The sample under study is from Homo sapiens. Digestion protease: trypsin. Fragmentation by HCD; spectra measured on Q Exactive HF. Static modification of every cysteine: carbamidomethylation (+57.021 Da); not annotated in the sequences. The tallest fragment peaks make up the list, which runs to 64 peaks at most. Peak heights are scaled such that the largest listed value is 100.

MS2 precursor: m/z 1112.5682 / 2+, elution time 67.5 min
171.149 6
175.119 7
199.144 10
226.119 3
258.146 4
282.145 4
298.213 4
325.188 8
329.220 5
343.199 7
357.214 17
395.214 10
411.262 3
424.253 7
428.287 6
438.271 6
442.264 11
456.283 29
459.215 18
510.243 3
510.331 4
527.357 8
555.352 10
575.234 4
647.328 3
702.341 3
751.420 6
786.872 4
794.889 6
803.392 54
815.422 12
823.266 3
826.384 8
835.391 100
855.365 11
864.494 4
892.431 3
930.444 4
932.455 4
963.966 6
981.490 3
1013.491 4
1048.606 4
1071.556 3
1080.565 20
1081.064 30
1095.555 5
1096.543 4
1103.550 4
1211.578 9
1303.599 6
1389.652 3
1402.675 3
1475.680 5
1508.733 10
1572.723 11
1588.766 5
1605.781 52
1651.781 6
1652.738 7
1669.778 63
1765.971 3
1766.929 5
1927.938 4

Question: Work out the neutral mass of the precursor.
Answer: The value is 2223.122 Da, the product of (m/z − 1.00728) and 2.

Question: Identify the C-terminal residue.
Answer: Arginine [R].

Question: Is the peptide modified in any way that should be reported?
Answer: Yes, the following: oxidation on M19.

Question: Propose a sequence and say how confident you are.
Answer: VVVSGLPPSGSWQDLKDHM[Oxidation]R 0.99

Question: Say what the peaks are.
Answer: 171.149 -> a2, 175.119 -> y1, 199.144 -> b2, 258.146 -> int. SGL, 282.145 -> int. PPS, 298.213 -> b3, 343.199 -> int. VVSG, 357.214 -> int. DLK, 395.214 -> y3-CH4SO, 424.253 -> b5-H2O, 442.264 -> b5, 459.215 -> y3, 510.243 -> y4-CH4SO, 527.357 -> a6, 555.352 -> b6, 702.341 -> y5, 751.420 -> y6-CH4SO, 786.872 -> y13++, 803.392 -> y14-CH4SO++, 815.422 -> y6, 826.384 -> y14-H2O++, 835.391 -> y14++, 930.444 -> y7, 963.966 -> y17++, 1013.491 -> y18++, 1080.565 -> prec-CH4SO++, 1081.064 -> prec-CH4SO++ iso1, 1103.550 -> prec-H2O++, 1475.680 -> y12, 1508.733 -> y13-CH4SO, 1572.723 -> y13, 1605.781 -> y14-CH4SO, 1651.781 -> y14-H2O, 1652.738 -> y14-NH3, 1669.778 -> y14

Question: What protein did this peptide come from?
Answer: Serine/arginine-rich splicing factor 1 (SRSF1, Q07955), residues 123 to 142.